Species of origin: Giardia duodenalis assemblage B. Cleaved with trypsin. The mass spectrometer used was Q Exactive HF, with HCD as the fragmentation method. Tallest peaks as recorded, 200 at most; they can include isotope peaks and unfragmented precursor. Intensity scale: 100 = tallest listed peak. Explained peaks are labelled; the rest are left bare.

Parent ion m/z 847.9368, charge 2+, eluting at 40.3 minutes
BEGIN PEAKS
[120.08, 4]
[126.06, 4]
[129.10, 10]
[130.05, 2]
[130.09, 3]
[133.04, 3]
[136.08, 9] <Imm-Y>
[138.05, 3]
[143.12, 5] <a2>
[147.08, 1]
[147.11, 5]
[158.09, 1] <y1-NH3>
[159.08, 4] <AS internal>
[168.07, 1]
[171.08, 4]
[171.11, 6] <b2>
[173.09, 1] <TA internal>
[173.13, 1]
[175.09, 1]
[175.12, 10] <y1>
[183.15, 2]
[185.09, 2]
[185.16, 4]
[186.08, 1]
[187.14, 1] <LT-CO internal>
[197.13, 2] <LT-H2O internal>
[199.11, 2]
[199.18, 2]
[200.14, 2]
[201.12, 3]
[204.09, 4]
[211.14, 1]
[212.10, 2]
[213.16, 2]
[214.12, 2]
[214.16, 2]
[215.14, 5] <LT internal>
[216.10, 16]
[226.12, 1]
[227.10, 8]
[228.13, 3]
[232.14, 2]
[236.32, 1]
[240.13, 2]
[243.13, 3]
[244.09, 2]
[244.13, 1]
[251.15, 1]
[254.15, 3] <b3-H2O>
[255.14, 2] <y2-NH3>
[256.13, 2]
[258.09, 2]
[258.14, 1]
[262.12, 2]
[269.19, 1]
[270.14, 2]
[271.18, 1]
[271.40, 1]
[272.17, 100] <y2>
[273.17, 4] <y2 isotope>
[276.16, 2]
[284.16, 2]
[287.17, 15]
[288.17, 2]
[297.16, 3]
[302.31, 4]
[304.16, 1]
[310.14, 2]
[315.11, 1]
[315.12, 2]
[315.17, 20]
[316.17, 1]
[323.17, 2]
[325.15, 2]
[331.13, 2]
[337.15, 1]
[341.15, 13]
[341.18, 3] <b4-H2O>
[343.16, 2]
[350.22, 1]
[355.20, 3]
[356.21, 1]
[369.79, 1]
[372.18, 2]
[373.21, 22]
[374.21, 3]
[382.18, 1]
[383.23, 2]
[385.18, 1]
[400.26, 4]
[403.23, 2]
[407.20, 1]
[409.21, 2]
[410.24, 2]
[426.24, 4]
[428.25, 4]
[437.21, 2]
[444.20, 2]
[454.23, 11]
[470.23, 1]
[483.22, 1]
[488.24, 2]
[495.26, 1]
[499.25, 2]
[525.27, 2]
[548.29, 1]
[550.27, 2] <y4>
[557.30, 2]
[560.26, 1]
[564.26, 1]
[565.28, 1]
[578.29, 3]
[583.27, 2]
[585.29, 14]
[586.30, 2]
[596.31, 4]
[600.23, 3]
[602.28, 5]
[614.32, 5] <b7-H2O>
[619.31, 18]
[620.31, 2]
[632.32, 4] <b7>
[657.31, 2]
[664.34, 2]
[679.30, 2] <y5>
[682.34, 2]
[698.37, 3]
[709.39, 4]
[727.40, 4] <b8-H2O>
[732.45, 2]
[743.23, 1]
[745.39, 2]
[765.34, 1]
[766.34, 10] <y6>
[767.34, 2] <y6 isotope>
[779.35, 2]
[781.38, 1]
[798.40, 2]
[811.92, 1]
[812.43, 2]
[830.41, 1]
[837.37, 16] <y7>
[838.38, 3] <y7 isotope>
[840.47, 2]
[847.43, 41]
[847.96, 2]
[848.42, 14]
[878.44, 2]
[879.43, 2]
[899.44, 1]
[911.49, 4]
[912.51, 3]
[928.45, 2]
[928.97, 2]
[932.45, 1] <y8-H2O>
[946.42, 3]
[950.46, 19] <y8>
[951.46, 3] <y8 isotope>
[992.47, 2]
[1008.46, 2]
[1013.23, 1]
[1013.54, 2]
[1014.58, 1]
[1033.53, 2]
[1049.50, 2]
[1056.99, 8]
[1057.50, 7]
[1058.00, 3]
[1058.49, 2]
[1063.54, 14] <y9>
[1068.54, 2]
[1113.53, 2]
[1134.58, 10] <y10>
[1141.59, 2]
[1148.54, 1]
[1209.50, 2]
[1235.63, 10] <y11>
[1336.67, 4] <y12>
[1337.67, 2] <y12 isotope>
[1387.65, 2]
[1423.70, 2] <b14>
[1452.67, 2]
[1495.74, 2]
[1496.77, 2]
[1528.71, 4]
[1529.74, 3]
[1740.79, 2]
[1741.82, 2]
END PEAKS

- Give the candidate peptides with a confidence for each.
  1) GLTSTTAILASEYDPR	secure, 99%

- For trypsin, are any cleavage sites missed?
  Zero.